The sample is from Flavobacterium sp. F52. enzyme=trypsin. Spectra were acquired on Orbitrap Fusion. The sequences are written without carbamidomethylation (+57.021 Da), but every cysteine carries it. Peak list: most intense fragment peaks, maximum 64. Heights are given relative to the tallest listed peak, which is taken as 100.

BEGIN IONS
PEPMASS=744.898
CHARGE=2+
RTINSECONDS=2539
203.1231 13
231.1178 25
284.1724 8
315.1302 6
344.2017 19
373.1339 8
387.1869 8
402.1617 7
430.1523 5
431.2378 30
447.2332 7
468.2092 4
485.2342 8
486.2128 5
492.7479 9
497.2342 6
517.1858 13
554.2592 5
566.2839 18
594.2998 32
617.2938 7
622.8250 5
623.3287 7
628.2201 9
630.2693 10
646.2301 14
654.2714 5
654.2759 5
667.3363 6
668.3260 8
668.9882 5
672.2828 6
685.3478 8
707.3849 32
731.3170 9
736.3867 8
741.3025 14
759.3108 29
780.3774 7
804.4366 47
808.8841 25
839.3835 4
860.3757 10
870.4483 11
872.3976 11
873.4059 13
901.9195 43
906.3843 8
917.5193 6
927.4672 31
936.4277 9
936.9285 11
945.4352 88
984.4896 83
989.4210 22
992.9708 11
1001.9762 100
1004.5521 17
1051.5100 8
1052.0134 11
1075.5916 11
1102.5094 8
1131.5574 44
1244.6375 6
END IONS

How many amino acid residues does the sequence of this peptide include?
The peptide has 13 residues.

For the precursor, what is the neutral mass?
1487.781 Da; that is (m/z − 1.00728) times 2.

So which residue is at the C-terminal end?
Lysine, symbol K.

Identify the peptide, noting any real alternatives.
VGEQASLPFLNWK
How sure: good
Not ruled out: none in contention

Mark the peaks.
y3+ = 447.2332, b5-NH3+ = 468.2092, b5+ = 485.2342, b6-H2O+ = 554.2592, b7-H2O+ = 667.3363, b7-NH3+ = 668.3260, b7+ = 685.3478, y5+ = 707.3849, precursor-NH3++ = 736.3867, y6+ = 804.4366, y7+ = 917.5193, y8+ = 1004.5521, y9+ = 1075.5916
Apparently also in the isolation window: MVLSGEGADELFGGYLYFHK [z=3] - y2+ = 284.1724, b3+ = 344.2017, y3+ = 431.2378, y4+ = 594.2998, b6+ = 617.2938, b9+ = 860.3757, y6+ = 870.4483, y7+ = 927.4672, y8+ = 984.4896, b10+ = 989.4210, b11+ = 1102.5094, y9+ = 1131.5574, y10+ = 1244.6375